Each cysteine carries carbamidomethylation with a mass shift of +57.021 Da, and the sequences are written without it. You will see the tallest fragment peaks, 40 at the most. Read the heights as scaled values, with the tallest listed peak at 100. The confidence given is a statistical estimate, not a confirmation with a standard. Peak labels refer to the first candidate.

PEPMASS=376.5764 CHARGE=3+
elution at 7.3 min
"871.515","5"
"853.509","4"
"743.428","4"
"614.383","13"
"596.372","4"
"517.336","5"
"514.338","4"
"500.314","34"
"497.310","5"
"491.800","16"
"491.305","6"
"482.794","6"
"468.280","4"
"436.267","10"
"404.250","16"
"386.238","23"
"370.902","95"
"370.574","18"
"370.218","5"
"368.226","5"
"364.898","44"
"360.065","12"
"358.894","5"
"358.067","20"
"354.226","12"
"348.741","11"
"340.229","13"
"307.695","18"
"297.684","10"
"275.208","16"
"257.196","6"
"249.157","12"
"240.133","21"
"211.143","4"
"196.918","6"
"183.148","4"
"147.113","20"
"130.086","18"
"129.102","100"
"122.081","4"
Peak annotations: y1 at 147.113, y2 at 275.208, y3 at 404.250, y4 at 517.336, y5 at 614.383, y5^2 at 307.695, y6 at 743.428, y7 at 871.515, y7^2 at 436.267, y8^2 at 500.314, b2 at 257.196, b2^2 at 129.102, b4 at 514.338, b7 at 853.509, b8^2 at 491.305, y1-NH3 at 130.086, y3-H2O at 386.238, y5-H2O at 596.372, y8-NH3^2 at 491.800, b4-NH3 at 497.310, b4-NH3^2 at 249.157, b5-NH3^2 at 297.684, b6-NH3^2 at 354.226, b8-NH3^2 at 482.794, precursor-H2O^3 at 370.574, precursor-NH3^3 at 370.902, internal-PI-CO at 183.148, internal-PI at 211.143, internal-KEPI at 468.280
Match: KKKEPIEKK (99%)
Modifications: none | Elemental formula: C51H94N14O14 | Monoisotopic mass: 1126.7074 Da | Precursor error: -0.0 ppm | Matched intensity: 77% | Backbone bonds with an ion: 8 of 8 | Precursor neutral mass: 1126.707 Da | Order not fixed by the main ion series: none

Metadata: Sample organism: Homo sapiens. Sample conditions: strain: HEK293T; medium: DMEM with 10% fetal calf serum and 2 mM glutamine; method: Q Exactive, HCD, label-free. Proteolysis was carried out with trypsin. The technique used to fragment the peptides was HCD.